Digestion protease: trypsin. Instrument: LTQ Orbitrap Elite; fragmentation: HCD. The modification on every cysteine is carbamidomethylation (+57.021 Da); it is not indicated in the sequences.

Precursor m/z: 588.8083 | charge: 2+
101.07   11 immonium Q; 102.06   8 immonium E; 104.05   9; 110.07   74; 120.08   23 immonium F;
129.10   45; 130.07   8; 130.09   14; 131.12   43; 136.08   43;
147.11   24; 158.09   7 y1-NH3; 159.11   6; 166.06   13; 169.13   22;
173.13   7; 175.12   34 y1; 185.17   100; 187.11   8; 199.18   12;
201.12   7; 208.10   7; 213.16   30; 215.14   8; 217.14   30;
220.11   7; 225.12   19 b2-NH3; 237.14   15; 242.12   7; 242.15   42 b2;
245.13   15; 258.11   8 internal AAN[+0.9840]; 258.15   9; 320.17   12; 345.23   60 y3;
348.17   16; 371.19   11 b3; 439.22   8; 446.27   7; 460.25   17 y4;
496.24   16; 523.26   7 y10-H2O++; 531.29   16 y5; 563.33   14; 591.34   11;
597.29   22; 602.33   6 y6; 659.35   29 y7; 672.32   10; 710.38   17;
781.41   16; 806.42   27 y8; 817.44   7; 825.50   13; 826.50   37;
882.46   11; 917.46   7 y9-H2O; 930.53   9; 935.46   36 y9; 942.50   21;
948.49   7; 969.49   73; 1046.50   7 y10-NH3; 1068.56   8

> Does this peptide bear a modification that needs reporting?
Yes, modified as follows: deamidation on N8.

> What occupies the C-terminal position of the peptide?
Arginine (R).

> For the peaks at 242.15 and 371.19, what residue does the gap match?
The interval measures 129.04 and matches glutamate (E), residue mass 129.04.

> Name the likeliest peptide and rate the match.
LQEFGAAN[+0.9840]GIR [0.99]

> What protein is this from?
PhoD-like phosphatase domain-containing protein (CAALFM_C504950CA, A0A1D8PP33), residues 498 to 508.

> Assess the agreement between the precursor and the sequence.
Using the theoretical m/z of 588.8040, one obtains an error of +7.3 ppm.

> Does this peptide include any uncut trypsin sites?
Count: 0.

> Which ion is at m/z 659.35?
That's y7 at m/z 659.35, in other words the last 7 residues (GAANGIR), charge 1+.